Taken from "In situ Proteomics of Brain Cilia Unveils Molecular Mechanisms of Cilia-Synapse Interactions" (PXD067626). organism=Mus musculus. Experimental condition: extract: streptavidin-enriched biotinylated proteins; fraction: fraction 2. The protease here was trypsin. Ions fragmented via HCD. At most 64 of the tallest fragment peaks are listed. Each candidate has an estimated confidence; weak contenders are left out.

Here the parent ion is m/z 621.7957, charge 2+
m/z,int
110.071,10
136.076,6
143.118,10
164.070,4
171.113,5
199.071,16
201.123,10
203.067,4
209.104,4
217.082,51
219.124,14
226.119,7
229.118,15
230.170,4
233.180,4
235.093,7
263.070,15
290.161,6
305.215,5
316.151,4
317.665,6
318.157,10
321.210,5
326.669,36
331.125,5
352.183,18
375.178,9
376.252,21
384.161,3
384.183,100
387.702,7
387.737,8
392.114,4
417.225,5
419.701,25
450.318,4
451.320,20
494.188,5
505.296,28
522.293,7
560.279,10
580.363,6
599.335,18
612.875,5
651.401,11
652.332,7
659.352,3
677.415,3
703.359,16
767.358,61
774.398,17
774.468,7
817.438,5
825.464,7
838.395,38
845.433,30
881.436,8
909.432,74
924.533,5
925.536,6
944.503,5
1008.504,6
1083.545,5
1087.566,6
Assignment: (+304.21)-AEM(+15.99)DAAVES (confidence 0.99)
Bond coverage: 7 of 8
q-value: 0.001
From protein: Methylmalonate-semialdehyde/malonate-semialdehyde dehydrogenase [acylating], mitochondrial (Aldh6a1, Q9EQ20)
Protein positions: 77-85
Observed mass: 1241.577 Da
Specificity: one end was not made by the enzyme
Order taken from the database: E8-S9
Assignments: 235.09 -> y2 +ES; 376.25 -> b1 +(+304.21)-A; 505.30 -> b2 +E; 652.33 -> b3 +M(+15.99); 767.36 -> b4 +D; 838.40 -> b5 +A; 909.43 -> b6 +A; 1008.50 -> b7 +V; 217.08 -> y2-H2O; 316.15 -> y3-H2O; 703.36 -> b4-CH4SO; 774.40 -> b5-CH4SO; 845.43 -> b6-CH4SO; 944.50 -> b7-CH4SO; 881.44 -> a6; 392.11 -> EM(+15.99)D internal; 305.22 -> tag ion